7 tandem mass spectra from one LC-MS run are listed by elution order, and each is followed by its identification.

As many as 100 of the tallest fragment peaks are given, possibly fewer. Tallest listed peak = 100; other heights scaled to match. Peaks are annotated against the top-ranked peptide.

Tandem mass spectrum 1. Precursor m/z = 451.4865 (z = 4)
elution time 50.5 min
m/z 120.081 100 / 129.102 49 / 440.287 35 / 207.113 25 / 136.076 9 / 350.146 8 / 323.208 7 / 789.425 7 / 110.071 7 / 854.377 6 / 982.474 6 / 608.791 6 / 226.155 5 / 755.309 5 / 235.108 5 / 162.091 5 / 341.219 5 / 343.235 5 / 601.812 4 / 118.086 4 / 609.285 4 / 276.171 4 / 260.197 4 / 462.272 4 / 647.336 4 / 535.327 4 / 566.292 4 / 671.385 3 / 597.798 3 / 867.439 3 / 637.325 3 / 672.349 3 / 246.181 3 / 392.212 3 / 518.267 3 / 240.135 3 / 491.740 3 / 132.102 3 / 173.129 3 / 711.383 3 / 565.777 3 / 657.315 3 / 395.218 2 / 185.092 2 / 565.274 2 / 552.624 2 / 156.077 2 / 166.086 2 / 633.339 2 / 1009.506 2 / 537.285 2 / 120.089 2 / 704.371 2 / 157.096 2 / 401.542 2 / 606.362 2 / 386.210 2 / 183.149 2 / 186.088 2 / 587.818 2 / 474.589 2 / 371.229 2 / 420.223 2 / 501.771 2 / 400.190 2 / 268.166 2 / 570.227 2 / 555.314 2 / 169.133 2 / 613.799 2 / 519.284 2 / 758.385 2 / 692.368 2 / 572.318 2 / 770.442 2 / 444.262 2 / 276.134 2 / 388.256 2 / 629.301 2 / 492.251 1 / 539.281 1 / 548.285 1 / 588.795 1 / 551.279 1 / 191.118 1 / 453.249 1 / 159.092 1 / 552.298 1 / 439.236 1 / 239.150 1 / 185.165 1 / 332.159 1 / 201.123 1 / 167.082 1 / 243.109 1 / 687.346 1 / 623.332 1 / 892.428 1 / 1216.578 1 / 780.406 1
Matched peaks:
- 118.09: y1 +V
- 246.18: y2 +K
- 343.24: y3 +P
- 440.29: y4 +P
- 555.31: y5 +D
- 692.37: y6 +H
- 789.43: y7 +P
- 395.22: y7²⁺
- 1009.51: y9 +GY
- 597.80: y11²⁺ +GQ
- 647.34: y12²⁺ +V
- 711.38: y13²⁺ +K
- 474.59: y13³⁺
- 552.62: y15³⁺ +SF
- 235.11: b2 +FS
- 386.21: y7-H2O²⁺
- 588.80: y11-H2O²⁺
- 207.11: a2
- 129.10: internal VG-CO
- 157.10: internal VG
- 186.09: internal GQ
- 226.16: internal PK
- 243.11: internal GQG
- 276.17: internal FK
- 323.21: internal PPK
- 350.15: internal PHD
- 462.27: internal SFKV
- 672.35: internal PHDPPK
- 110.07: immonium H
- 120.08: immonium F
- 136.08: immonium Y
Assignment: FSFKVGQGYPHDPPKV [firm, 99%]

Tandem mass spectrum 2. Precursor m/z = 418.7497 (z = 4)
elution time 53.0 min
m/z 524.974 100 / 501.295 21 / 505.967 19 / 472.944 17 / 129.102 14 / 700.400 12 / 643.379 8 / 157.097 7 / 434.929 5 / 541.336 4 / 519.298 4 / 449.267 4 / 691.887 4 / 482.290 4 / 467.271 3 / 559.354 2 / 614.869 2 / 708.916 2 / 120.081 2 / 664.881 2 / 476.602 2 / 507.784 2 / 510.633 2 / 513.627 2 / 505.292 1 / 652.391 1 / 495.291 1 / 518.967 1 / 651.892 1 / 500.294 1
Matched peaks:
- 559.35: y5
- 651.89: y12²⁺
- 434.93: y12³⁺
- 708.92: y13²⁺ +N
- 472.94: y13³⁺
- 505.97: y14³⁺ +V
- 524.97: y15³⁺ +G
- 157.10: b2 +VG
- 614.87: y11-NH3²⁺
- 643.38: y12-NH3²⁺
- 700.40: y13-NH3²⁺
- 129.10: a2
- 120.08: immonium F
- 652.39: y12²⁺+i
Assignment: VGVNGFGRIGRLVTRA [good, 90%]

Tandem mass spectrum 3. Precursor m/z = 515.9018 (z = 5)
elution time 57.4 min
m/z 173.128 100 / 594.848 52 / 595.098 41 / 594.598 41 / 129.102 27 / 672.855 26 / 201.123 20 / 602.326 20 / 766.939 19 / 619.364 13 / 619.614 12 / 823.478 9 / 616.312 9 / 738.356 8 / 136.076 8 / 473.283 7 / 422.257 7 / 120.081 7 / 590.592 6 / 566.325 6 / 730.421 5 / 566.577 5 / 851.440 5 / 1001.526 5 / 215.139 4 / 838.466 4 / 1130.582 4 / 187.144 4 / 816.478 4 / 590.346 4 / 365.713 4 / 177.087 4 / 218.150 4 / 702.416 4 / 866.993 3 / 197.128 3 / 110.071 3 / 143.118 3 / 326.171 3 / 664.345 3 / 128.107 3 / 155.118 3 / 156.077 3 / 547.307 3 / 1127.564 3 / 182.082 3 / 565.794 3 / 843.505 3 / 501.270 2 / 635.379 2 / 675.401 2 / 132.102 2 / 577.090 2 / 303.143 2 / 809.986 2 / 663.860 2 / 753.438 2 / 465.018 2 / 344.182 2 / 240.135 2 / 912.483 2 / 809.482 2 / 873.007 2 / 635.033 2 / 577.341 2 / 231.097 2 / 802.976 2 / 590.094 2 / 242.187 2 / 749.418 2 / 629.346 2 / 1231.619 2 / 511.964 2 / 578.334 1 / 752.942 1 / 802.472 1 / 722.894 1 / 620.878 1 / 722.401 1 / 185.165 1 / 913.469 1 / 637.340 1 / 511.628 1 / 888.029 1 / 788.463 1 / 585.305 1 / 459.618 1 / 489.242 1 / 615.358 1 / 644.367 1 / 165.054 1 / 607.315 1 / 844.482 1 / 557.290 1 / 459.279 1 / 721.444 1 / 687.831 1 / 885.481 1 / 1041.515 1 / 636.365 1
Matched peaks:
- 132.10: y1 +I
- 473.28: y4 +GRQ
- 602.33: y5 +E
- 730.42: y6 +K
- 365.71: y6²⁺
- 843.51: y7 +L
- 422.26: y7²⁺
- 636.37: y15³⁺
- 201.12: b2 +TV
- 802.47: b13²⁺
- 866.99: b14²⁺ +E
- 578.33: b14³⁺
- 585.31: y5-NH3
- 173.13: a2
- 120.08: immonium F
- 136.08: immonium Y
- 802.98: b13²⁺+i
Assignment: TVAQRLKFRLNLYELKEGRQI [good, 90%]
Probably mixed in: TVLTEYYKSLEKA, charge 3, m/z 515.61; its peaks: y2 218.15, y5 547.31, y6 675.40, y7 838.47, y8 1001.53, y10 1231.62

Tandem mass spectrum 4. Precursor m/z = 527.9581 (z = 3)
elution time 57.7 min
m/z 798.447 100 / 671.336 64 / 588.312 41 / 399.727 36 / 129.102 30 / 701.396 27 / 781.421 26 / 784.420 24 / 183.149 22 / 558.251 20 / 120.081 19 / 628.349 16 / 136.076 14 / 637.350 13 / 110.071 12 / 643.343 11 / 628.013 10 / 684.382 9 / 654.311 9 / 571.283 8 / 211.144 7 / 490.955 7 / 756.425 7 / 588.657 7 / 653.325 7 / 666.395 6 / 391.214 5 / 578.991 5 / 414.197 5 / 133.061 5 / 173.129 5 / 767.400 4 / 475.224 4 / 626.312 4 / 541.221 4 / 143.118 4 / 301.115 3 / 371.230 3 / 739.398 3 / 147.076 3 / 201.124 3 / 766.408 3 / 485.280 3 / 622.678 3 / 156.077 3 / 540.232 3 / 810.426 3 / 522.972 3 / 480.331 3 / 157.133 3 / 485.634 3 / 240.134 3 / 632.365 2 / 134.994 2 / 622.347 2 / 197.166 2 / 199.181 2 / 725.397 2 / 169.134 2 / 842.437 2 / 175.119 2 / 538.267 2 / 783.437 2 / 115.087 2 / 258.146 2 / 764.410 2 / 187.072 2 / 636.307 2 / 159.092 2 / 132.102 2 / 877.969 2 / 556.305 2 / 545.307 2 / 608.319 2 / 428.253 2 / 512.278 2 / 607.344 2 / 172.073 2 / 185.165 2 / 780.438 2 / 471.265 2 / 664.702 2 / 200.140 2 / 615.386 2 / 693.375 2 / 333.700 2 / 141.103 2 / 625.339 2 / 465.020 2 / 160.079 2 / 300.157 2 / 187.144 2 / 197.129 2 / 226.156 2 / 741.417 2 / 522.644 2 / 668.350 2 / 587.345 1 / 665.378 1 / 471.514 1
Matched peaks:
- 133.06: y1 +N
- 475.22: y4 +RGE
- 588.31: y5 +L
- 701.40: y6 +I
- 798.45: y7 +P
- 399.73: y7²⁺
- 258.15: b2 +KE
- 558.25: b5 +NGE
- 671.34: b6 +L
- 784.42: b7 +L
- 632.37: b11²⁺
- 725.40: b13²⁺ +GE
- 301.12: y3-H2O
- 571.28: y5-NH3
- 780.44: y7-H2O
- 781.42: y7-NH3
- 391.21: y7-NH3²⁺
- 240.13: b2-H2O
- 541.22: b5-NH3
- 653.33: b6-H2O
- 654.31: b6-NH3
- 766.41: b7-H2O
- 767.40: b7-NH3
- 643.34: a6
- 756.43: a7
- 172.07: internal NG
- 183.15: internal LP-CO
- 187.07: internal GE
- 211.14: internal LP
- 300.16: internal GEL
- 414.20: internal NGEL
- 480.33: internal PILR
- 666.40: internal PILRGE
Assignment: KENGELLPILRGEN [firm, 99%]

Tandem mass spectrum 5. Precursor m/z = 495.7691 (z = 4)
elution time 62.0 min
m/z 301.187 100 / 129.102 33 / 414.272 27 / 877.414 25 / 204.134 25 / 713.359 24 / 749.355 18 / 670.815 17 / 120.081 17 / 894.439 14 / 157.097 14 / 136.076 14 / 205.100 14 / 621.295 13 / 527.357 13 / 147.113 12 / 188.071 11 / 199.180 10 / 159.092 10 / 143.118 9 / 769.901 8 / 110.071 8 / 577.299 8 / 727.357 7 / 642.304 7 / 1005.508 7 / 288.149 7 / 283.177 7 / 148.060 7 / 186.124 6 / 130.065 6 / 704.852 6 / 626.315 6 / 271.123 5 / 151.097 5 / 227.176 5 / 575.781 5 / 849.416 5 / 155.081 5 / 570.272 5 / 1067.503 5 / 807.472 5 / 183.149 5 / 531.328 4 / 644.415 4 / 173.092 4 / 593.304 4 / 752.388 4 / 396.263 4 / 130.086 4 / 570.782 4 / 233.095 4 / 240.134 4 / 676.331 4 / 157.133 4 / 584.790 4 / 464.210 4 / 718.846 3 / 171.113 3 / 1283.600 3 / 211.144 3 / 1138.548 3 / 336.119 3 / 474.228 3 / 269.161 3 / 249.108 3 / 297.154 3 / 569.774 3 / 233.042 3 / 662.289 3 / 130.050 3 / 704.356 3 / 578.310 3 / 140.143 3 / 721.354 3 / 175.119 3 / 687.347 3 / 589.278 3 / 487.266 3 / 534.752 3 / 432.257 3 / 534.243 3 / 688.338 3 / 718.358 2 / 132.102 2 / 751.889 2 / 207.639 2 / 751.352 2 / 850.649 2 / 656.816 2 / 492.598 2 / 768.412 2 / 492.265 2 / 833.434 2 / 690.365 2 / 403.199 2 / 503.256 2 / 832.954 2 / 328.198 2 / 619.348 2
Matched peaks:
- 147.11: y1 +K
- 204.13: y2 +G
- 301.19: y3 +P
- 151.10: y3²⁺
- 414.27: y4 +L
- 207.64: y4²⁺
- 527.36: y5 +I
- 288.15: b2 +MR
- 474.23: b3 +W
- 621.30: b4 +F
- 749.36: b5 +Q
- 877.41: b6 +Q
- 1005.51: b7 +K
- 503.26: b7²⁺
- 584.79: b8²⁺ +Y
- 1283.60: b9 +D
- 642.30: b9²⁺
- 670.82: b10²⁺ +G
- 727.36: b11²⁺ +I
- 129.10: y1-H2O
- 130.09: y1-NH3
- 186.12: y2-H2O
- 283.18: y3-H2O
- 396.26: y4-H2O
- 271.12: b2-NH3
- 575.78: b8-H2O²⁺
- 718.85: b11-NH3²⁺
- 593.30: a4
- 849.42: a6
- 143.12: internal GI-CO
- 155.08: internal PG
- 171.11: internal GI
- 183.15: internal LP-CO
- 199.18: internal II-CO
- 211.14: internal LP
- 227.18: internal II
- 336.12: internal YDG
- 120.08: immonium F
- 136.08: immonium Y
- 159.09: immonium W
Assignment: MRWFQQKYDGIILPGK [firm, 99%]

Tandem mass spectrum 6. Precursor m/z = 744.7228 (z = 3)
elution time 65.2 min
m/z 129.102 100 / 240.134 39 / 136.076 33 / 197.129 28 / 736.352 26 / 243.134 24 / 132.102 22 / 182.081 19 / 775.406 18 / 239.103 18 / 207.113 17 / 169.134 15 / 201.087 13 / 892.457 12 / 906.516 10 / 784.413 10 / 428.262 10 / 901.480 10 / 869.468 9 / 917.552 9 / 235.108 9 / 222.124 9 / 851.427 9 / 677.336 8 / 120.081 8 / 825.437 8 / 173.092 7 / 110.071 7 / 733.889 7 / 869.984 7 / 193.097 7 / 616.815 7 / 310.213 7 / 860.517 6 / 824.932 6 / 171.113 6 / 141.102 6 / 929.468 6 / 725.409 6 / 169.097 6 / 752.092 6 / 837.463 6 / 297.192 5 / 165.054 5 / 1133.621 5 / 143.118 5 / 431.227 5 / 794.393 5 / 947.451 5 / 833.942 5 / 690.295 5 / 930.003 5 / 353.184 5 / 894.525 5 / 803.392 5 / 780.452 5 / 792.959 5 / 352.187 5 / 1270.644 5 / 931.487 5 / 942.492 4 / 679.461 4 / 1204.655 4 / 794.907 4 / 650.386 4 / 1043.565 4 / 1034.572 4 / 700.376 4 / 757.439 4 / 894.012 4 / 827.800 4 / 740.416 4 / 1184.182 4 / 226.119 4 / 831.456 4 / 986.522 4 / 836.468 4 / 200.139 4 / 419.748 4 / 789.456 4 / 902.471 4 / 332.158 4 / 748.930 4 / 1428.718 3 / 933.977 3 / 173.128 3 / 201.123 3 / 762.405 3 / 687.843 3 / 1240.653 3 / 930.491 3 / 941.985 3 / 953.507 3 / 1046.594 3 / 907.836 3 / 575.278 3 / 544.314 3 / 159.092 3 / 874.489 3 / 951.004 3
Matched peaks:
- 132.10: y1 +I
- 902.47: y8
- 901.48: y16²⁺
- 235.11: b2 +YA
- 332.16: b3 +P
- 431.23: b4 +V
- 544.31: b5 +I
- 794.39: b14²⁺
- 951.00: b17²⁺ +LTV
- 986.52: b18²⁺ +A
- 243.13: y2-H2O
- 942.49: b9-NH3
- 892.46: b16-H2O²⁺
- 941.99: b17-H2O²⁺
- 207.11: a2
- 310.21: internal PVI
- 110.07: immonium H
- 136.08: immonium Y
Assignment: YAPVISAEKAYHEQLTVAEI [good, 90%]

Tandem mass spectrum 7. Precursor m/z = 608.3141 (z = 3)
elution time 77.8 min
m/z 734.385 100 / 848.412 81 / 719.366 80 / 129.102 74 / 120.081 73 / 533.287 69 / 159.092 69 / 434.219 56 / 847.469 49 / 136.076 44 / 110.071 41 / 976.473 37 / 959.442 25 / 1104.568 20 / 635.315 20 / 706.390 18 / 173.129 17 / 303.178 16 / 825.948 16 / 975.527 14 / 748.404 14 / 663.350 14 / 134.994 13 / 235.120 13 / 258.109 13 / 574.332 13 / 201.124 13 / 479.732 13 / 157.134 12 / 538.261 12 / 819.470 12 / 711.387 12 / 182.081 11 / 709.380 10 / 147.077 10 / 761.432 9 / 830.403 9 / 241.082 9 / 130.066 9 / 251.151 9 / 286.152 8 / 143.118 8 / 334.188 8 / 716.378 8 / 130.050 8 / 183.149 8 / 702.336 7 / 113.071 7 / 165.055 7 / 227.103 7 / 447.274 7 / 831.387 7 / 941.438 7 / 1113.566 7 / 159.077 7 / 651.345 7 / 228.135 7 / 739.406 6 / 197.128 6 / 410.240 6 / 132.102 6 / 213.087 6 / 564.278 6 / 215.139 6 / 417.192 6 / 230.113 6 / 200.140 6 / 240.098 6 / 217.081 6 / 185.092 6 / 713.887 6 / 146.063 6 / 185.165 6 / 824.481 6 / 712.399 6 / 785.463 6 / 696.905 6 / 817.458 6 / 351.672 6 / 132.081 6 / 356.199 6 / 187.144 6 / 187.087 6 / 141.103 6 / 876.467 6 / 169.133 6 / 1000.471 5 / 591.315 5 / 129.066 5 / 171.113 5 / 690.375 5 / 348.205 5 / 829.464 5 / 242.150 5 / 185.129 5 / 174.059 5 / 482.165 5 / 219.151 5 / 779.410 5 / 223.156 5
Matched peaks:
- 147.08: y1 +Q
- 303.18: y2 +R
- 434.22: y3 +M
- 533.29: y4 +V
- 719.37: y5 +W
- 848.41: y6 +E
- 976.47: y7 +Q
- 197.13: b2 +VP
- 334.19: b3 +H
- 447.27: b4 +I
- 663.35: b6 +TD
- 734.39: b7 +A
- 847.47: b8 +I
- 975.53: b9 +Q
- 1104.57: b10 +E
- 129.07: y1-H2O
- 130.05: y1-NH3
- 286.15: y2-NH3
- 417.19: y3-NH3
- 702.34: y5-NH3
- 351.67: y5-NH3²⁺
- 830.40: y6-H2O
- 831.39: y6-NH3
- 959.44: y7-NH3
- 479.73: y7-H2O²⁺
- 716.38: b7-H2O
- 829.46: b8-H2O
- 169.13: a2
- 706.39: a7
- 819.47: a8
- 157.13: internal AI-CO
- 185.13: internal AI
- 187.14: internal IT-CO
- 215.14: internal IT
- 217.08: internal TD
- 223.16: internal HI-CO
- 230.11: internal QE-CO
- 235.12: internal PH
- 240.10: internal QE-H2O
- 242.15: internal IQ
- 251.15: internal HI
- 258.11: internal QE
- 348.21: internal PHI
- 564.28: internal PHITD
- 635.32: internal PHITDA
- 110.07: immonium H
- 159.09: immonium W
Assignment: VPHITDAIQEWVMRQ [firm, 99%]

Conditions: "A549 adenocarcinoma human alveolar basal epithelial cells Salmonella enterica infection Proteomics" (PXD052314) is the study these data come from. Organisms in this study: Escherichia coli and Homo sapiens. Conditions of this sample: strain: A549; material: cells. The samples were not digested with a protease. Instrument: Orbitrap Exploris 480; fragmentation: HCD.